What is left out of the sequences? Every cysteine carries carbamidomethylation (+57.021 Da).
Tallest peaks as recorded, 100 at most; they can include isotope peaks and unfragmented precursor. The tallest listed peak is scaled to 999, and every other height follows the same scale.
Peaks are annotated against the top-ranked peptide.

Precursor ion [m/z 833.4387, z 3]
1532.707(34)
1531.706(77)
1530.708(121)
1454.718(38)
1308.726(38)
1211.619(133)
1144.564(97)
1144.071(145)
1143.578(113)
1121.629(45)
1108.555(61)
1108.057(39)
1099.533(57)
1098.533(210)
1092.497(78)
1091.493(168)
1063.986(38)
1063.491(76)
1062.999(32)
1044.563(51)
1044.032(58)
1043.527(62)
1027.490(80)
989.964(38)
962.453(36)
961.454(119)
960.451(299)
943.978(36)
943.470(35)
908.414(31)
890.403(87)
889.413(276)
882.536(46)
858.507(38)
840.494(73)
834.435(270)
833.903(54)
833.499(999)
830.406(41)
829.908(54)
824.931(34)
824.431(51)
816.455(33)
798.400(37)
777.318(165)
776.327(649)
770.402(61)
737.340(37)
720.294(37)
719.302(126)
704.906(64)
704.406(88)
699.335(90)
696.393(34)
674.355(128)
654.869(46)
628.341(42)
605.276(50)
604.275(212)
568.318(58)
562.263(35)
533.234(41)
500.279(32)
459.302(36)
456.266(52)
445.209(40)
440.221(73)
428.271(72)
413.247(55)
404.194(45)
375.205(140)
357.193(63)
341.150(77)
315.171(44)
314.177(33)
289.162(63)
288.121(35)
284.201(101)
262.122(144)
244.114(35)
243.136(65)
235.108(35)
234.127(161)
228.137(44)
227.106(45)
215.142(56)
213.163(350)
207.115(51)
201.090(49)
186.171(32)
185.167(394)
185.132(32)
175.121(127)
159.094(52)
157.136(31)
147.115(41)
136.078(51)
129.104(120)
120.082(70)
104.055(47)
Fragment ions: 175.121 -> y1 +R; 404.194 -> y3 +ND; 533.234 -> y4 +E; 604.275 -> y5 +A; 719.302 -> y6 +D; 776.327 -> y7 +G; 889.413 -> y8 +I; 445.209 -> y8^2; 960.451 -> y9 +A; 1091.493 -> y10 +M; 1530.708 -> y14; 829.908 -> y15^2 +K; 943.470 -> y17^2 +NL; 1043.527 -> y19^2 +SL; 1108.057 -> y20^2 +E; 1143.578 -> y21^2 +A; 213.163 -> b2 +VL; 284.201 -> b3 +A; 413.247 -> b4 +E; 500.279 -> b5 +S; 840.494 -> b8 +LNL; 1308.726 -> b12; 654.869 -> b12^2; 704.406 -> b13^2 +V; 185.167 -> a2; 157.136 -> int(LA-CO); 185.132 -> int(LA); 201.090 -> int(AE); 227.106 -> int(PE); 228.137 -> int(LN); 288.121 -> int(AES); 314.177 -> int(LAE); 315.171 -> int(SLN); 341.150 -> int(PEN); 440.221 -> int(PENV); 104.055 -> imm. M; 186.171 -> a2 13C; 605.276 -> y5 13C; 704.906 -> b13^2 13C; 830.406 -> y15^2 13C; 943.978 -> y17^2 13C; 961.454 -> y9 13C; 962.453 -> y9 13C2; 1044.032 -> y19^2 13C; 1092.497 -> y10 13C; 1108.555 -> y20^2 13C; 1144.071 -> y21^2 13C; 1144.564 -> y21^2 13C2; 1531.706 -> y14 13C; 1532.707 -> y14 13C2
Suggested sequence: VLAESLNLKPENVMAIGDAENDR
Confidence: very strong, 99%
Runners-up: none in contention
Modified residues: none | Molecular formula: C105H176N30O38S | Calculated monoisotopic mass: 2497.2483 Da | Bond coverage: 17 of 22 | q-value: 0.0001 | Protein match: Cof-type HAD-IIB family hydrolase (RAK27_16935, A0AAW9KB16) | Stretches of unproven order: V1-L2, N7-L8, P10-N12, N21-D22

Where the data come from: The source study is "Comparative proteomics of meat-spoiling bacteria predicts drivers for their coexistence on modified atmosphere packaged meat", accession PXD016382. Sample details: material: bacterial cells; medium: meat simulation medium; time: exponential growth phase. Protease: trypsin. How were the spectra acquired? On Q Exactive HF-X, using HCD.